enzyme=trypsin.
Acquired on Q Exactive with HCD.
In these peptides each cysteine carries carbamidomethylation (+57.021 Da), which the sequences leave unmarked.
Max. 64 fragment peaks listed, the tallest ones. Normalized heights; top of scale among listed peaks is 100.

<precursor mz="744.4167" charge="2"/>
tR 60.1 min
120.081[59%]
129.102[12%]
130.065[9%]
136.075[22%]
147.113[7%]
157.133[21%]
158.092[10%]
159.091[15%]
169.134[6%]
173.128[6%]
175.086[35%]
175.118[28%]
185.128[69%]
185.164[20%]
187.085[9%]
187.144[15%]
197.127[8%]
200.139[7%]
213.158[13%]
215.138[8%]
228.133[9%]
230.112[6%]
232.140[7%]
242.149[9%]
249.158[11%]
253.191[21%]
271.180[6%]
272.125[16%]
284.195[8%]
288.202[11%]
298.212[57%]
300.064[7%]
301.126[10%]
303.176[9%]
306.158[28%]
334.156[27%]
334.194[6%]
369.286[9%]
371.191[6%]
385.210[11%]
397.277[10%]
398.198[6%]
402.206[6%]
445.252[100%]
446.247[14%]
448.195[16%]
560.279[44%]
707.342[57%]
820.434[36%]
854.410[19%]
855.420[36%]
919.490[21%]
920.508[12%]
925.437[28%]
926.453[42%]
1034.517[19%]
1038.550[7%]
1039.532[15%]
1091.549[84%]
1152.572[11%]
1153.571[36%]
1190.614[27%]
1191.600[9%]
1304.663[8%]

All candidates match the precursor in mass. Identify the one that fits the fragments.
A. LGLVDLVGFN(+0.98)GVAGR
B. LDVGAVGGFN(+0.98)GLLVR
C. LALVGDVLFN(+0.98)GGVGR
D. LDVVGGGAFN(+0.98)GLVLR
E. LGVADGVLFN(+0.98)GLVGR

Choose C, LALVGDVLFN(+0.98)GGVGR. Matched b and y ions stand at 4 for A, 2 for B, 13 for C, 2 for D and 2 for E.

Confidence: confident
Peak labels:
445.25  y5
1091.55  y11
185.13  b2
120.08  Imm-F
298.21  b3
707.34  y7
560.28  y6
820.43  y8
175.12  y1
1190.61  y12
919.49  y9
157.13  a2
185.16  internal LV-CO
1034.52  y10
272.13  internal VGD
213.16  internal LV
385.21  internal LVGD
397.28  b4
158.09  y1-NH3
369.29  a4
284.20  internal ALV
232.14  y2
371.19  internal VGDV
402.21  y8-NH3++